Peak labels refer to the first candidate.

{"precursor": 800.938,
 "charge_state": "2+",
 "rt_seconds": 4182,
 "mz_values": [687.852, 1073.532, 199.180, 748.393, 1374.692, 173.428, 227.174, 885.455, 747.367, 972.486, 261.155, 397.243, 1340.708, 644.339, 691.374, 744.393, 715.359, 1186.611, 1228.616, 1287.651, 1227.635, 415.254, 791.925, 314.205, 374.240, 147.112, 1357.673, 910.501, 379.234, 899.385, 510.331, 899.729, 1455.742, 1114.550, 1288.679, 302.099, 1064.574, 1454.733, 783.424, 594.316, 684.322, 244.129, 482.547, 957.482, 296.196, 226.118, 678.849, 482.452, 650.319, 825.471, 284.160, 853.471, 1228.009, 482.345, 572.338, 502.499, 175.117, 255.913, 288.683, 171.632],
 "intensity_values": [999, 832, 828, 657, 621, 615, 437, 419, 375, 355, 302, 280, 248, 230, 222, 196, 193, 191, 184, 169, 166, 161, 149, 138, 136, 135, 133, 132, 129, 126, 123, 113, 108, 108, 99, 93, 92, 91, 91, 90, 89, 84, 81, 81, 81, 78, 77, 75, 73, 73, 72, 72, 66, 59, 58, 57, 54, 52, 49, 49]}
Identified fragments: y1 147.112 | a2 199.180 | b2 227.174 | y2-NH3 244.129 | y2 261.155 | b3-H2O 296.196 | b3 314.205 | y3 374.240 | b4-H2O 397.243 | b4 415.254 | b5-H2O 510.331 | y5 594.316 | y12^2 644.339 | y13-H2O^2 678.849 | y13^2 687.852 | y6 691.374 | y14^2 744.393 | y7 748.393 | precursor-H2O^2 791.925 | b8 853.471 | y8 885.455 | b9 910.501 | y9 972.486 | b11 1064.574 | y10 1073.532 | y11 1186.611 | b12 1227.635 | y12 1287.651 | b13 1340.708 | y13-NH3 1357.673 | y13 1374.692
Peptide: IISTITSHGPGYLNK
Match probability: 99%
Mods: none
Molecular formula: C72H117N19O22
Intensity explained: 72%
Backbone bonds with an ion: 14 of 14
From protein: Formate acetyltransferase (pflB, A0ABV1D1X5)
Protein's organism: Enterocloster hominis

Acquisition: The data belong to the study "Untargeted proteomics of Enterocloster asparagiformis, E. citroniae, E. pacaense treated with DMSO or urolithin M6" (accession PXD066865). Conditions of this sample: material: cell lysate; treatment: vehicle (DMSO); time: 4 h. Digested with trypsin. MS/MS acquired on Orbitrap Fusion.